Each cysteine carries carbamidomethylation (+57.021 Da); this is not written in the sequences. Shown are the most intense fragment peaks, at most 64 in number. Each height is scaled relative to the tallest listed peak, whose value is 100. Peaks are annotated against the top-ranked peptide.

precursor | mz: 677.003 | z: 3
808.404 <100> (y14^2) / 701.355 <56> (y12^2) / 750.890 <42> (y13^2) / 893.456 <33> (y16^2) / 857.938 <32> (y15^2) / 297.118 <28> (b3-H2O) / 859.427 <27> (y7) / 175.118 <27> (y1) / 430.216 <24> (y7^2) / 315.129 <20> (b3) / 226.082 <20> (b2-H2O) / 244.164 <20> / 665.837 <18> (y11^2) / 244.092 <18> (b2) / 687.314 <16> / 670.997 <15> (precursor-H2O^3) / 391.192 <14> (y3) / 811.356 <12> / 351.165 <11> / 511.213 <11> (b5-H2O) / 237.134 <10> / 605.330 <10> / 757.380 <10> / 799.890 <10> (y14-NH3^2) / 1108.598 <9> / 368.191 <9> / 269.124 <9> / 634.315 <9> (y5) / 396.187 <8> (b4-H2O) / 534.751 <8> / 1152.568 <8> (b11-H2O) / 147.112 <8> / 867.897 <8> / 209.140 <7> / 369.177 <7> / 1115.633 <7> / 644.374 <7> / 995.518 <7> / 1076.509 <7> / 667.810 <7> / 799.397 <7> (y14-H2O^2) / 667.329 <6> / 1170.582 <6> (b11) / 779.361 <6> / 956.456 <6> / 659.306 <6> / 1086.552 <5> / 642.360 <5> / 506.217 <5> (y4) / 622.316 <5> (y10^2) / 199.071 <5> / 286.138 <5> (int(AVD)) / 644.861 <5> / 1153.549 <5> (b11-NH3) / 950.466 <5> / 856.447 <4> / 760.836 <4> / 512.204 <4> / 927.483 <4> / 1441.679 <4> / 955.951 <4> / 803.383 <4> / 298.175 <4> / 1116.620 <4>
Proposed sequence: ENAVDVASLRDPQKDTDR [99%]
Modified residues: none
Chemical formula: C82H137N27O33
Monoisotopic mass: 2027.9872 Da
Share of listed intensity explained: 66%
Backbone bonds with an ion: 12 of 17
From protein: Cytochrome b-c1 complex subunit Rieske, mitochondrial (100114128, A0A7M6UG90)
Protein positions: 189-206
Species: Nasonia vitripennis
Measured neutral mass: 2027.987 Da
Residues whose order the peaks leave open: E1-N2, L9-D11, P12-Q13, T16-D17

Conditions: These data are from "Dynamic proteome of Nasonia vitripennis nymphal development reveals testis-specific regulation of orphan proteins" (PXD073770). Sample source (organism): Nasonia vitripennis. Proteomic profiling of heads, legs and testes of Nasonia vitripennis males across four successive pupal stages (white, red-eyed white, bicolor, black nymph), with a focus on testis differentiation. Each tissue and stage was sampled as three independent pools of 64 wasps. The peptides come from proteins digested with trypsin. The peptides were measured on Q Exactive HF.